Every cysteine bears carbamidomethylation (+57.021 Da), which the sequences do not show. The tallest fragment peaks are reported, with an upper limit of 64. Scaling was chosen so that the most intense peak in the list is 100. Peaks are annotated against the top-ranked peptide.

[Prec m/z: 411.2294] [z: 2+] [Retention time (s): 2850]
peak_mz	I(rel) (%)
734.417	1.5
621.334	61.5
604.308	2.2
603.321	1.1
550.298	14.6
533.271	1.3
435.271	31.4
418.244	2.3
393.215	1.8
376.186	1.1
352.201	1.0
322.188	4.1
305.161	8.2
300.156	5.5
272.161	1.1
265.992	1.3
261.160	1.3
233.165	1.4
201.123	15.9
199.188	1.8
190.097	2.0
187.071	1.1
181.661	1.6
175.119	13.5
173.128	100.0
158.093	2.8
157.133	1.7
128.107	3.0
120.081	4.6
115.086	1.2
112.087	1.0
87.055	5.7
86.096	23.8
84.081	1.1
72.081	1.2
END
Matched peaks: 86.096 is imm(L/I), 112.087 is imm(R-NH3), 120.081 is imm(F), 158.093 is y1-NH3, 173.128 is a2, 175.119 is y1, 187.071 is int. AD, 201.123 is b2, 233.165 is int. LF-CO, 261.160 is int. LF, 272.161 is b3, 300.156 is int. LAD, 305.161 is y2-NH3, 322.188 is y2, 376.186 is int. DLF, 418.244 is y3-NH3, 435.271 is y3, 533.271 is y4-NH3, 550.298 is y4, 603.321 is y5-H2O, 604.308 is y5-NH3, 621.334 is y5, 734.417 is y6
Peptide: SLADLFR
Estimated probability: 0.99
Competing matches: none found
PTMs: none
Formula: C37H60N10O11
Error: -0.1 ppm
Intensity explained: 93%
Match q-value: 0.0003
Protein's organism: Mus musculus
Precursor neutral mass: 820.444 Da
Residues whose order the peaks leave open: none

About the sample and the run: In terms of species, the sample is from Mus musculus. Conditions of this sample: material: keratinocytes; genotype: Cre-inducible TurboID-MAP3K1 transgenic. Cleavage enzyme: trypsin. How were the spectra acquired? On Orbitrap Eclipse, using HCD.